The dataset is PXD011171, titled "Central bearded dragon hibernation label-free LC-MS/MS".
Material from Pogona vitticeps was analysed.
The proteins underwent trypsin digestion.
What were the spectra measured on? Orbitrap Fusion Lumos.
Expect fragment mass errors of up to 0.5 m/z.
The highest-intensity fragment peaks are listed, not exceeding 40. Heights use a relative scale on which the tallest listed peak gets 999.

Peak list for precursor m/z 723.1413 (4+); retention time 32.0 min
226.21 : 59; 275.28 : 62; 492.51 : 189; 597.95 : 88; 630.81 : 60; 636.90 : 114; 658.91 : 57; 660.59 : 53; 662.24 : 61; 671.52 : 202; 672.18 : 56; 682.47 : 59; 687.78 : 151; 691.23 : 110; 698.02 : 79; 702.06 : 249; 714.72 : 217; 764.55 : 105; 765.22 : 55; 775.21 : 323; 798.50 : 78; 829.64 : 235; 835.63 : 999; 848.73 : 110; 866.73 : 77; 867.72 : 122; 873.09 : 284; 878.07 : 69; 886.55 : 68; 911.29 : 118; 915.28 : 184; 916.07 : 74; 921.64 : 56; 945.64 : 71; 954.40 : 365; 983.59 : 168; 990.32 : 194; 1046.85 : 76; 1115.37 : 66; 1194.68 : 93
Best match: SGNKPDAKIASSGKPEKPNPGPVATGEKK (almost certain, 99%)
Modifications: none | Elemental formula: C124H209N37O42 | Error: +0.2 ppm | Intensity explained: 54% | Source protein: Cell cycle exit and neuronal differentiation protein 1 (CEND1, A0ABM5F8I4) | Taxon: Pogona vitticeps
Labelled peaks: [(954.40, "y19 2+ or b19 2+"), (775.21, "y15 2+"), (829.64, "y8 or b26 3+"), (671.52, "b14 2+"), (990.32, "y20 2+"), (492.51, "y10 2+"), (915.28, "b28 3+"), (983.59, "y10"), (687.78, "b21 3+"), (867.72, "y17 2+"), (911.29, "y18 2+"), (636.90, "y19 3+"), (848.73, "b17 2+"), (764.55, "y23 3+"), (1194.68, "y12"), (597.95, "y12 2+"), (798.50, "b8"), (1046.85, "y21 2+"), (878.07, "y26 3+"), (886.55, "y9"), (275.28, "y2"), (660.59, "y20 3+")]